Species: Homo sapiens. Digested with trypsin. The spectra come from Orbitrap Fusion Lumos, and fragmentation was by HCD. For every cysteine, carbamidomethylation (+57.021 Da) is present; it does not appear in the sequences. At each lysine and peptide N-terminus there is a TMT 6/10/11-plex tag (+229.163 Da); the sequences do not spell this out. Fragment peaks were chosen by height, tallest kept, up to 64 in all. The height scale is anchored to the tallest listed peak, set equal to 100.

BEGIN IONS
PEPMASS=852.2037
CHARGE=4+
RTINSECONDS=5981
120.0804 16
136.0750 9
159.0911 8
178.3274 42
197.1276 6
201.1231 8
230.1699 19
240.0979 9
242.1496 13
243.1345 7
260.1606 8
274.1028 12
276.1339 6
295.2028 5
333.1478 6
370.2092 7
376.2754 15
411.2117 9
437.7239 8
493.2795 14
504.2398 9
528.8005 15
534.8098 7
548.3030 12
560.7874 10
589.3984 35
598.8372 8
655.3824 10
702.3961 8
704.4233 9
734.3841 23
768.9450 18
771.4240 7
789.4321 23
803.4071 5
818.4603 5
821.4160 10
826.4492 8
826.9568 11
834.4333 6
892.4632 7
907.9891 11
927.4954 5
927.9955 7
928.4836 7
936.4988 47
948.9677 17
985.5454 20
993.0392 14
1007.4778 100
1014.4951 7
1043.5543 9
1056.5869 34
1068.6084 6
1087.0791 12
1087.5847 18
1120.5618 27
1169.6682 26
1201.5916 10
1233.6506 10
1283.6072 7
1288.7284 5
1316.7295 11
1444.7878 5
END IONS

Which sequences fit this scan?
GNFWSADILSTIGYDNIIQHLNN(+0.98)GRK (high)

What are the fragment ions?
immonium F 120.0804 | immonium Y 136.0750 | immonium W 159.0911 | int LS 201.1231 | whole tag 230.1699 | int IQ 242.1496 | int SAD 274.1028 | y3^2 295.2028 | y1 376.2754 | y7^2 534.8098 | b3 548.3030 | y3 589.3984 | y8^2 598.8372 | y9^2 655.3824 | y4 704.4233 | b4 734.3841 | y11^2 768.9450 | b5-H2O 803.4071 | y5 818.4603 | b5 821.4160 | y12^2 826.4492 | y12^2+i 826.9568 | y13^2 907.9891 | y14-H2O^2 927.4954 | y14-NH3^2 927.9955 | y14^2 936.4988 | y15^2 993.0392 | b7 1007.4778 | y16^2 1043.5543 | y7 1068.6084 | y17^2 1087.0791 | y17^2+i 1087.5847 | b8 1120.5618 | b9 1233.6506